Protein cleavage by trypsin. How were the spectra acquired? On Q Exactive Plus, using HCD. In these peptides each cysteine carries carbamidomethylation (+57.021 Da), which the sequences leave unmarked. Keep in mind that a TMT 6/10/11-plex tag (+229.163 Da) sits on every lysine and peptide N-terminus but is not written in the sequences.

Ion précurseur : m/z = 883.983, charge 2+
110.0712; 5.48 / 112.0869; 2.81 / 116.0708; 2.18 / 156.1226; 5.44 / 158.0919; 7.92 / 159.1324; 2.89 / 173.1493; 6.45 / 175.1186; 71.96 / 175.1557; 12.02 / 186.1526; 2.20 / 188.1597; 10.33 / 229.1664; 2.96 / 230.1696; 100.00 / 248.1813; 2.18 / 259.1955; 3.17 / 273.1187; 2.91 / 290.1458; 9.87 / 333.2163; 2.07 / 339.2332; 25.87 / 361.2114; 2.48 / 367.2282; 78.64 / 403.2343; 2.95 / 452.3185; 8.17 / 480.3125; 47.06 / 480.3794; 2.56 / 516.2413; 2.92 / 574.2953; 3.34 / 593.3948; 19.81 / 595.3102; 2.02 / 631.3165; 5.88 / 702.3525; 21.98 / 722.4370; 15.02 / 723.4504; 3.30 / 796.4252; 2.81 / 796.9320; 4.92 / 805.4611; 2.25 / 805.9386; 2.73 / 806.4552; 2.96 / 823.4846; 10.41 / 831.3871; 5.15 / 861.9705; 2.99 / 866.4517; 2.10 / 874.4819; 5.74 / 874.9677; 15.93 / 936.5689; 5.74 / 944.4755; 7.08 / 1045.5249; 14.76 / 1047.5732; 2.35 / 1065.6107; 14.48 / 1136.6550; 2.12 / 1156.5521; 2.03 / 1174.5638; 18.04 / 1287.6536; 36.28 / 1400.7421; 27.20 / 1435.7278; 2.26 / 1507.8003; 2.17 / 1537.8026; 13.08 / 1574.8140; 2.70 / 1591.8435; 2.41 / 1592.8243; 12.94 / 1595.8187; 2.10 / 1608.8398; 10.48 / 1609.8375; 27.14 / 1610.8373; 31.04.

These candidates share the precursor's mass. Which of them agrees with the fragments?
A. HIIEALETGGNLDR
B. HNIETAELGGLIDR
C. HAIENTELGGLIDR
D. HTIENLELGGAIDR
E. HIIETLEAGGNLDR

E

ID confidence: 99%
Interpreted peaks: 110.0712 = imm. H, 112.0869 = imm. R-NH3, 158.0919 = y1-NH3, 175.1186 = y1, 230.1696 = tag ion, 273.1187 = y2-NH3, 290.1458 = y2, 339.2332 = a1, 367.2282 = b1, 403.2343 = y3, 452.3185 = a2, 480.3125 = b2, 574.2953 = y5, 593.3948 = b3, 631.3165 = y6, 702.3525 = y7, 722.4370 = b4, 796.9320 = b13²⁺, 823.4846 = b5, 831.3871 = y8, 874.9677 = precursor-H2O²⁺, 936.5689 = b6, 944.4755 = y9, 1045.5249 = y10, 1065.6107 = b7, 1136.6550 = b8, 1156.5521 = y11-H2O, 1174.5638 = y11, 1287.6536 = y12, 1400.7421 = y13